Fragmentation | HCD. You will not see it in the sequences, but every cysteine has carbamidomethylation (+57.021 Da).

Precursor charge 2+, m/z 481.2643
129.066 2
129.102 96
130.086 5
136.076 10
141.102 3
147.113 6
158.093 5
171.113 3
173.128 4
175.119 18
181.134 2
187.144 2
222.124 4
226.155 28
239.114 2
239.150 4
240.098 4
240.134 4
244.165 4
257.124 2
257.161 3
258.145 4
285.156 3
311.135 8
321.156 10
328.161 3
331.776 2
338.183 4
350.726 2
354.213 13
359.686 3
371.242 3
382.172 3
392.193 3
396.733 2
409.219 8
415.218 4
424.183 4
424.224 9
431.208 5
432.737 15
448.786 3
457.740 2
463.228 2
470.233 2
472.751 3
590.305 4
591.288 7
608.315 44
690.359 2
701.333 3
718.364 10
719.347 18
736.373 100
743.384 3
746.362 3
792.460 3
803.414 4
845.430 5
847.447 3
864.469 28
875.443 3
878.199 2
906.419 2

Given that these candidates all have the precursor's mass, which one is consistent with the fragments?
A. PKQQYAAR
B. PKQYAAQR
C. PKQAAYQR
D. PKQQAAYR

D fits best. How many b and y ions does each candidate match? 7 for A, 7 for B, 7 for C and 9 for D.

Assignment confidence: 0.99
Peak labels: y6 736.373, y5 608.315, y7 864.469, b2 226.155, y6-NH3 719.347, y1 175.119, y7^2 432.737, b3 354.213, y2-NH3 321.156, imm(Y) 136.076, y7-NH3^2 424.224, y3 409.219, y5-NH3 591.288, y1-NH3 158.093, y2 338.183, y7-NH3 847.447, int. KQ 257.161, y3-NH3 392.193, parent-NH3^2 472.751, int. QQA 328.161, int. QQ 257.124, y4-NH3 463.228